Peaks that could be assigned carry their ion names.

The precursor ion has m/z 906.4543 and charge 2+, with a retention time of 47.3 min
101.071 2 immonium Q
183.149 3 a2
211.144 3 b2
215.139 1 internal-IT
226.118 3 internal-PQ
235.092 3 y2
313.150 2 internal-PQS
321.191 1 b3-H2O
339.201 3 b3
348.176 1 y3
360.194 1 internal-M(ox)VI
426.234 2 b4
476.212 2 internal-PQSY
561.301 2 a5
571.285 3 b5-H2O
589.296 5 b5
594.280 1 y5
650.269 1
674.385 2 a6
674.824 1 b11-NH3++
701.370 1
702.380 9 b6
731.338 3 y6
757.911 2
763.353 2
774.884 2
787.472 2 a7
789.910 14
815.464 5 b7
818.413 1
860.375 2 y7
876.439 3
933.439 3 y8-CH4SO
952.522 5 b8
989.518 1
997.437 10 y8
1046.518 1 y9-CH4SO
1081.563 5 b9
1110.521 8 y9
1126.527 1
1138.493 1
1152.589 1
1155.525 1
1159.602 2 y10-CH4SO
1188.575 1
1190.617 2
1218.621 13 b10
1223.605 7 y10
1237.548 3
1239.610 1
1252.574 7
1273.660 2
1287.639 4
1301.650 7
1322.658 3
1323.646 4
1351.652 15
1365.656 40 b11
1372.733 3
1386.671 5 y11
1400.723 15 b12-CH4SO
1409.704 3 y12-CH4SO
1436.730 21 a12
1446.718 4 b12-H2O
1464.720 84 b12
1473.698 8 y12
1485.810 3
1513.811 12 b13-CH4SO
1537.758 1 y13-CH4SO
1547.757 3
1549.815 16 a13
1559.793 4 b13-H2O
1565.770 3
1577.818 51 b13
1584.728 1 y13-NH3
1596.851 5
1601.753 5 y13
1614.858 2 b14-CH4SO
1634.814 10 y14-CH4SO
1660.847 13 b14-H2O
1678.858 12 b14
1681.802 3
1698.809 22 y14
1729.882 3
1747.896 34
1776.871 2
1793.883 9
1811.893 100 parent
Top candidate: LPQSYLIHEHM(ox)VITD - high
Molecular formula: C81H126N20O25S; Calculated mass: 1810.8924 Da; Error: +0.9 ppm; Bond coverage: 14 of 14; Source protein: Integral membrane protein 2B (ITM2B, Q3T0P7); Residues: 193-207; Measured neutral mass: 1810.894 Da; Order not fixed by the main ion series: none

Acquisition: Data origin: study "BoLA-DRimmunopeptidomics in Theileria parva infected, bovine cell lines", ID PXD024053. organism=Bos taurus. The samples were not digested with a protease.